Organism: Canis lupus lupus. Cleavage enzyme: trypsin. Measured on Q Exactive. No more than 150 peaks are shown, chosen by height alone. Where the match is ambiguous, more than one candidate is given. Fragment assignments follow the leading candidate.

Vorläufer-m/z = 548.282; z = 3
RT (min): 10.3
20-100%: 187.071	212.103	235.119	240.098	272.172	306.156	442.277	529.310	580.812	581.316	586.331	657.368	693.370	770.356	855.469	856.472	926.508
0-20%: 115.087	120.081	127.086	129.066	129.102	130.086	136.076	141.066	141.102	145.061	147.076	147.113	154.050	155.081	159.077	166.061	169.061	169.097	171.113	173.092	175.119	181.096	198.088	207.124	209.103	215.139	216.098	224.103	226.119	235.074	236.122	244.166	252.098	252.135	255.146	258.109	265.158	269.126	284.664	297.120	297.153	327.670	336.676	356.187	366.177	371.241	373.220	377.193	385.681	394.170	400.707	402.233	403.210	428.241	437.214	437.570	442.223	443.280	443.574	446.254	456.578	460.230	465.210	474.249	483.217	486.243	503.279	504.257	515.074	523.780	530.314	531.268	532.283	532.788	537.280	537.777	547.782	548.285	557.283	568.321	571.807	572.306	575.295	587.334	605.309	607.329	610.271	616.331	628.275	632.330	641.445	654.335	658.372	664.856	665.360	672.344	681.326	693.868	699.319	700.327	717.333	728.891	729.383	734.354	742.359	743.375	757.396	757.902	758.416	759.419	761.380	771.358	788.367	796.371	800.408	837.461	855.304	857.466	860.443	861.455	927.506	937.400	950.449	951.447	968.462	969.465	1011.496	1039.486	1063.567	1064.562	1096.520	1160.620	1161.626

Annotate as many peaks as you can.
855.469: y9
586.331: y6
235.119: internal PH
580.812: y12++
926.508: y10
240.098: b3-H2O
657.368: y7
856.472: y9 iso1
693.370: y15++
272.172: y2
529.310: y5
442.277: y4
581.316: y12++ iso1
770.356: b9-H2O
306.156: internal APH
187.071: b2
758.416: y8
474.249: internal PAPHA
371.241: y3
664.856: y14++
297.120: b4-H2O
169.061: b2-H2O
532.283: y11++
587.334: y6 iso1
927.506: y10 iso1
255.146: y2-NH3
209.103: internal HA
693.868: y15++ iso1
175.119: y1
394.170: b5-H2O
428.241: y9++
207.124: internal PH-CO
837.461: y9-H2O
728.891: y16++
699.319: b8-H2O
757.396: y17++
665.360: y14++ iso1
403.210: internal PAPH
658.372: y7 iso1
616.331: y13++
169.097: internal PA
1160.620: y12
159.077: a2
226.119: internal AGP
171.113: internal AV
1063.567: y11
571.807: y12-H2O++
127.086: internal GP-CO
129.066: internal GA
968.462: b11-H2O
465.210: b6-H2O
216.098: internal AGS
155.081: internal GP
258.109: b3
141.102: internal PA-CO
377.193: internal APHA
771.358: b9-H2O iso1
548.285: parent+++
757.902: y17++ iso1
284.664: y6-H2O++
504.257: internal PHAPT
443.280: y4 iso1
532.788: y11++ iso1
969.465: b11-H2O iso1
198.088: internal AGS-H2O
1161.626: y12 iso1
1096.520: b13-H2O
265.158: y5++
1039.486: b12-H2O
607.329: y13-H2O++
173.092: internal TA
568.321: y6-H2O
385.681: b9-H2O++
1064.562: y11 iso1
788.367: b9
575.295: internal PHAPTA
530.314: y5 iso1
717.333: b8
145.061: internal GS
236.122: internal PH iso1
700.327: b8-H2O iso1
483.217: b6
572.306: y12-H2O++ iso1
759.419: y8 iso1

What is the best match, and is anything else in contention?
{"EGAGPAPHAPTAGSAVPR": 0.99}

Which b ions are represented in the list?
b2, b3, b6, b8 and b9.